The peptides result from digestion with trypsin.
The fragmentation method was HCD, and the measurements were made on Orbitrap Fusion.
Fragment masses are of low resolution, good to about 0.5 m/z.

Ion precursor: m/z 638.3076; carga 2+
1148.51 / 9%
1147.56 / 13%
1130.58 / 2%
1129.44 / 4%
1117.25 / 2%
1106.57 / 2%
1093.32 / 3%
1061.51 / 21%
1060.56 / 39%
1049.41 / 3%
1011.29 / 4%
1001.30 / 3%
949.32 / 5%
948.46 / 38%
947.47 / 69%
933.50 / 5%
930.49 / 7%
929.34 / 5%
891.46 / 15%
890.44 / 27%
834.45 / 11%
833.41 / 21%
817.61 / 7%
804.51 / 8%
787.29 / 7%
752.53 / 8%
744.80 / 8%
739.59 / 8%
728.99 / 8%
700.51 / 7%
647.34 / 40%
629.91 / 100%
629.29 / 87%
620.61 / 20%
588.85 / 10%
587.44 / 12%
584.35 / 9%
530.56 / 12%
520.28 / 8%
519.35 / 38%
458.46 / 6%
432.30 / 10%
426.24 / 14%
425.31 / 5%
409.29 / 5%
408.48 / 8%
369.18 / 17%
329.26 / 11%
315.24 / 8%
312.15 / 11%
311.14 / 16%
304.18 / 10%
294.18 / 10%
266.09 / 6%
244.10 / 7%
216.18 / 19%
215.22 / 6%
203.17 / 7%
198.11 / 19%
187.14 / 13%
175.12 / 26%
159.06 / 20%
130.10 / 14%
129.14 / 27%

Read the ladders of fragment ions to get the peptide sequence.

The precursor at m/z 638.3076, charge 2+, has a neutral mass of 1274.601 Da.

The y-ion series, read from the C-terminus, with a start of 19.018 (water plus a proton):
y1 175.12: +156.10 = R
y2 304.18: +129.06 = E
y3 432.30: +128.12 = K/Q
y4 519.35: +87.05 = S
y5 647.34: +127.99 = K/Q
y6 833.41: +186.07 = W
y7 890.44: +57.03 = G
y8 947.47: +57.03 = G
y9 1060.56: +113.09 = L/I
y10 1147.56: +87.00 = S
Last y -> MH+ (whole peptide): 128.05 = K/Q

Reading from the N-terminal end, the b series starts at a proton (1.007):
b2 216.18: +215.17 = a gap that may be K/Q + S, or N + T (this step gives no order)
b3 329.26: +113.08 = L/I

Matched to QSLGGWQSQER, 1274.600 Da calc. The ladders do not distinguish L from I or K from Q.

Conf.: confident, 99%
Peak identities: 175.12 = y1; 304.18 = y2; 432.30 = y3; 519.35 = y4; 647.34 = y5; 833.41 = y6; 890.44 = y7; 947.47 = y8; 1060.56 = y9; 1147.56 = y10; 216.18 = b2; 329.26 = b3; 930.49 = y8-NH3; 198.11 = b2-H2O; 311.14 = b3-H2O; 369.18 = b4-NH3; 425.31 = b5-H2O; 426.24 = b5-NH3; 159.06 = Imm-W; 520.28 = y4 13C; 834.45 = y6 13C; 891.46 = y7 13C; 948.46 = y8 13C; 1061.51 = y9 13C; 1148.51 = y10 13C